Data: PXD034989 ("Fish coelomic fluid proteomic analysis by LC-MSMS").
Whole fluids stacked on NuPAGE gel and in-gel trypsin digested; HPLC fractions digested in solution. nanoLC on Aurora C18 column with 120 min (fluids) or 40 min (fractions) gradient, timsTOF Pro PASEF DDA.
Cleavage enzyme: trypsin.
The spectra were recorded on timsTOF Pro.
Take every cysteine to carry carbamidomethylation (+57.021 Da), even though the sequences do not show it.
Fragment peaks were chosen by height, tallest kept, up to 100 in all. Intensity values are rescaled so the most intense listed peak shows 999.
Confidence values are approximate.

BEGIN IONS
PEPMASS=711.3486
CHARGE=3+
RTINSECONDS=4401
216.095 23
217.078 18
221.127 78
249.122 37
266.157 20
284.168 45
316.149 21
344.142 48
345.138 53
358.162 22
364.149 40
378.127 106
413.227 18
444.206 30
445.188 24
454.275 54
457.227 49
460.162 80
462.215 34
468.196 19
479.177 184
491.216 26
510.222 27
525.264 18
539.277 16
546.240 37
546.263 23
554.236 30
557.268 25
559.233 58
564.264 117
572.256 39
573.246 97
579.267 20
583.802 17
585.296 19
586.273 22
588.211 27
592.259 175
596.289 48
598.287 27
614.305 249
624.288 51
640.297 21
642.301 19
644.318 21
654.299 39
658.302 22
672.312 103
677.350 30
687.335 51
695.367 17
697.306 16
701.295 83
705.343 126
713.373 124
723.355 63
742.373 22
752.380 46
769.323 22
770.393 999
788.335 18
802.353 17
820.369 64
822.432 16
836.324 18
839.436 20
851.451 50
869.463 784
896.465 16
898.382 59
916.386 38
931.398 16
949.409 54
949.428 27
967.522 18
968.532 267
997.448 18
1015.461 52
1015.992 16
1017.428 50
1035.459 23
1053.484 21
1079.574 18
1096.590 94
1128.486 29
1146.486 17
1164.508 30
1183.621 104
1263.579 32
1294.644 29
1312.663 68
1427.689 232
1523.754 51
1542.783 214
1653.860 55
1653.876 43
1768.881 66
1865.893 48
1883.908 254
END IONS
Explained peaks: 284.168 is y2; 454.275 is y4; 614.305 is y5; 713.373 is y6; 770.393 is y7; 869.463 is y8; 968.532 is y9; 1096.590 is y10; 1183.621 is y11; 1312.663 is y12; 1427.689 is y13; 1653.860 is y15; 1768.881 is y16; 1883.908 is y17; 1015.992 is y18(2+); 249.122 is b2; 364.149 is b3; 479.177 is b4; 592.259 is b5; 705.343 is b6; 820.369 is b7; 949.409 is b8; 1164.508 is b10; 1263.579 is b11; 583.802 is y11-NH3(2+); 1294.644 is y12-H2O; 1523.754 is y14-NH3; 1865.893 is y17-H2O; 687.335 is b6-H2O; 802.353 is b7-H2O; 931.398 is b8-H2O; 1146.486 is b10-H2O; 221.127 is a2; 564.264 is a5; 677.350 is a6; 216.095 is internal-SQ; 344.142 is internal-DDI; 345.138 is internal-ESQ; 358.162 is internal-IDE; 378.127 is internal-FDD; 444.206 is internal-ESQV; 445.188 is internal-IDES; 457.227 is internal-DDII; 460.162 is internal-DESQ
Peptide matches: {"TFDDIIDESQVVGVCGLHK": "almost certain"}
Precursor mass error: -0.7 ppm
Explained intensity: 72%
From protein: C3/C5 convertase (GSONMT00069191001, A0A060WFW3)
Position in protein: 456-474
Observed mass: 2131.024 Da
Stretches of unproven order: G16-L17, H18-K19